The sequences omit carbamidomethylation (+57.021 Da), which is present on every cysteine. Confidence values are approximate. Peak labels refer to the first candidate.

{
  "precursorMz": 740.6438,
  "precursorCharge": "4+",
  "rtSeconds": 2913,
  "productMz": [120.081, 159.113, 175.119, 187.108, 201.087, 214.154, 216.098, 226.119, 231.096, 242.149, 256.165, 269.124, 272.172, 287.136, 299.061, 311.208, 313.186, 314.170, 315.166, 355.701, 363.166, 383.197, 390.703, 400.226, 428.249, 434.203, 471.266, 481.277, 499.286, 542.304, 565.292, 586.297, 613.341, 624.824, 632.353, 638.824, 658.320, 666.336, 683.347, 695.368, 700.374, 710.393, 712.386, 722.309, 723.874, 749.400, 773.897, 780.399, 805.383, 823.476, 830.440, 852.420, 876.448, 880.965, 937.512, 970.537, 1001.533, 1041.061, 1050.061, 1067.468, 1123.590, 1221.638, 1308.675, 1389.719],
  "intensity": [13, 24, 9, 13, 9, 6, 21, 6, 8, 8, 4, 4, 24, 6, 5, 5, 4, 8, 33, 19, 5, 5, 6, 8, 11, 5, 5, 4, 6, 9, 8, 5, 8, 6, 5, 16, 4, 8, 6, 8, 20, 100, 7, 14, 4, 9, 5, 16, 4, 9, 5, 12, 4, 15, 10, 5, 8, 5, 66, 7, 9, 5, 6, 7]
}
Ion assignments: 175.12 is y1 +R; 400.23 is y3 +PQ; 471.27 is y4 +A; 542.30 is y5 +A; 613.34 is y6 +A; 710.39 is y7 +P; 355.70 is y7^2; 823.48 is y8 +I; 970.54 is y9 +F; 1221.64 is y12 +GGH; 1308.68 is y13 +S; 773.90 is y15^2 +TH; 830.44 is y16^2 +L; 880.97 is y17^2 +T; 937.51 is y18^2 +I; 1001.53 is y20^2 +GA; 1050.06 is y21^2 +P; 700.37 is y21^3; 1123.59 is y22^2 +F; 749.40 is y22^3; 187.11 is b2 +SV; 315.17 is b3 +Q; 428.25 is b4 +L; 499.29 is b5 +A; 1041.06 is y21-H2O^2; 481.28 is b5-H2O; 159.11 is a2; 214.15 is int. QL-CO; 216.10 is int. SQ; 226.12 is int. PQ; 242.15 is int. QL; 269.12 is int. ASQ-H2O; 287.14 is int. ASQ; 313.19 is int. QLA; 363.17 is int. SQF; 434.20 is int. ASQF; 120.08 is imm F
Candidate: SVQLASQFPGAITLTHSGGHFIPAAAPQR
Est. probability: 0.99
Precursor mass error: -0.1 ppm
Share of listed intensity explained: 70%
Cleavages seen: 21 of 28
From protein: Esterase OVCA2 (OVCA2, Q8WZ82)
Residues: 187-215
Organism: Homo sapiens
Observed mass: 2958.546 Da
Stretches of unproven order: S1-V2, S6-Q7, G10-A11, T15-H16, G18-H20, P27-Q28

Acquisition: Sample origin: Homo sapiens. Precursors were fragmented using HCD.